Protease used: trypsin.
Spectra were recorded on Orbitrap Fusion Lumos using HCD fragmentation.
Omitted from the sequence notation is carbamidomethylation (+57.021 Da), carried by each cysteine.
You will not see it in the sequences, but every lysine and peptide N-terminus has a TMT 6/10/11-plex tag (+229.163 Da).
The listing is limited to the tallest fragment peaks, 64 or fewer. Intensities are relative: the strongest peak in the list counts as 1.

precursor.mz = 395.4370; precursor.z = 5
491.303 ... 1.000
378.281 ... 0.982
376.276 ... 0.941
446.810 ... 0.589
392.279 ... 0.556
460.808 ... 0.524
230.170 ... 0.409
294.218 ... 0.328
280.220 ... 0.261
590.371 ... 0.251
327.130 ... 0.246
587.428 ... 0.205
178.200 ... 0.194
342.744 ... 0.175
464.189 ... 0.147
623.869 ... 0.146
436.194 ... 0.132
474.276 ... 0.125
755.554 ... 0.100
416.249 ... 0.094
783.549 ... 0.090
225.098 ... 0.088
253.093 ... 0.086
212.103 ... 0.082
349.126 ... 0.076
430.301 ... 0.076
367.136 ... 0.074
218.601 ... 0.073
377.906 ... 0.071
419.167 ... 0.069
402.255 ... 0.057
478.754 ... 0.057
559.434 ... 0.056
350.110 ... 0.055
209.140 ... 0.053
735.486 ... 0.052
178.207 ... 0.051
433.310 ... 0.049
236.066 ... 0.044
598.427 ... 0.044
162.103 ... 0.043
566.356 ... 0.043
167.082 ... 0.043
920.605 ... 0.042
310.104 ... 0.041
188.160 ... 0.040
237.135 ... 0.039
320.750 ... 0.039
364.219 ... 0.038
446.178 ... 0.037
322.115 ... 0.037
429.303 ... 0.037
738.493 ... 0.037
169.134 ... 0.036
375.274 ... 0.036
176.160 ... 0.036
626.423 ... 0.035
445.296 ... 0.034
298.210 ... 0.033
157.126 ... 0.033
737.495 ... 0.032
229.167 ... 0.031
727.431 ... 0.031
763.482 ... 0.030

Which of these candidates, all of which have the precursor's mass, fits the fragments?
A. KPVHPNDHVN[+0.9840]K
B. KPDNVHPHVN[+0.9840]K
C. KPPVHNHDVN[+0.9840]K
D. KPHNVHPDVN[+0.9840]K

Choice A (KPVHPNDHVN[+0.9840]K).

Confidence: confident
Fragment matches: 209.14 int VH-CO, 212.10 int PN, 225.10 int DH-CO, 230.17 whole tag, 237.14 int VH, 253.09 int DH, 294.22 b1 2+, 327.13 int PND, 342.74 b2 2+, 364.22 y4 2+, 367.14 int NDH, 376.28 y1, 377.91 b6 3+, 392.28 b3 2+, 416.25 b7 3+, 460.81 b4 2+, 464.19 int HPND, 474.28 y2-NH3, 478.75 y6 2+, 491.30 y2, 559.43 a1, 566.36 b6 2+, 587.43 b1, 590.37 y3, 623.87 b7 2+, 727.43 y4, 755.55 a3, 783.55 b3, 920.61 b4